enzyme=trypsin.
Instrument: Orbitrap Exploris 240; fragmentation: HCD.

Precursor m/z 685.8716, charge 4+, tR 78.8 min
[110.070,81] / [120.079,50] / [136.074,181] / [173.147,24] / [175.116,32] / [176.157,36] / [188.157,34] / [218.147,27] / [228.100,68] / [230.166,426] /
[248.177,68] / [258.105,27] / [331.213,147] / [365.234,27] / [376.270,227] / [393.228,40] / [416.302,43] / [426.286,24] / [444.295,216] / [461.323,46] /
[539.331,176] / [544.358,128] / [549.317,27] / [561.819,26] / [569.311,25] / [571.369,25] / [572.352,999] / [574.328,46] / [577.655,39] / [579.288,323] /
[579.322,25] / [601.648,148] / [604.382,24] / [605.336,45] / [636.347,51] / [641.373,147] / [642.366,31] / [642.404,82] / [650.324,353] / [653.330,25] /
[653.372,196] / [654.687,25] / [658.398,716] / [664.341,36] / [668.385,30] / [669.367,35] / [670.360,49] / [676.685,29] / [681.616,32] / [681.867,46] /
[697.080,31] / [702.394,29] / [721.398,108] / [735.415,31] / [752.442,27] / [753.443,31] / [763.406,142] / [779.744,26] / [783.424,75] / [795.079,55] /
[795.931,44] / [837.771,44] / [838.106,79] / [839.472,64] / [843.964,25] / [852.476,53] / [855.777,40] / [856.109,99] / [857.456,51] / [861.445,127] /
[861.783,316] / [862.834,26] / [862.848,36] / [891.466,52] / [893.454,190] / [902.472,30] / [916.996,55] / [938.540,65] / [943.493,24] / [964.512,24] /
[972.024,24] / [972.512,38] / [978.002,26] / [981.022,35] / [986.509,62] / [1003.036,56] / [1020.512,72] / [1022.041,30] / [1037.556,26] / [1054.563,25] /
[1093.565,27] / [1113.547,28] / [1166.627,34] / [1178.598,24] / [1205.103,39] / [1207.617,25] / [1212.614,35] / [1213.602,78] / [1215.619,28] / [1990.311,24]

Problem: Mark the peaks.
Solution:
376.270  y1 +K[TMT6plex]
539.331  y2 +Y
653.372  y3 +N
752.442  y4 +V
839.472  y5 +S
938.540  y6 +V
605.336  y8++ +RD
574.328  y12+++
721.398  y16+++
783.424  y18+++ +AD
393.228  b1 +[TMT6plex]-Y
579.288  b3 +AD
650.324  b4 +A
763.406  b5 +L
891.466  b6 +Q
1020.512  b7 +E
601.648  b13+++
636.347  y3-NH3
735.415  y4-NH3
795.931  y11-NH3++
852.476  y12-NH3++
916.996  y13-NH3++
981.022  y14-NH3++
1037.556  y15-NH3++
893.454  b13-NH3++
986.509  b15-NH3++
365.234  a1
681.616  parent-NH3++++
258.105  int ADA
136.074  immonium Y
230.166  intact tag
681.867  parent-NH3++++ 13C

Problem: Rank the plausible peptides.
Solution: [TMT6plex]-YADALQEIIRERDVSVNYK[TMT6plex]
Conf.: 99%

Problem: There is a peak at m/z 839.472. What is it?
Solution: The annotation at m/z 839.472 is y5, which stands for the last 5 residues (SVNYK), charge 1+.

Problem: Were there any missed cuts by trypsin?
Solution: missed=2; after R10 and R12.

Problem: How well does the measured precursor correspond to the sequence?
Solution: The theoretical value, m/z 685.8813, yields a relative error of -14.2 ppm.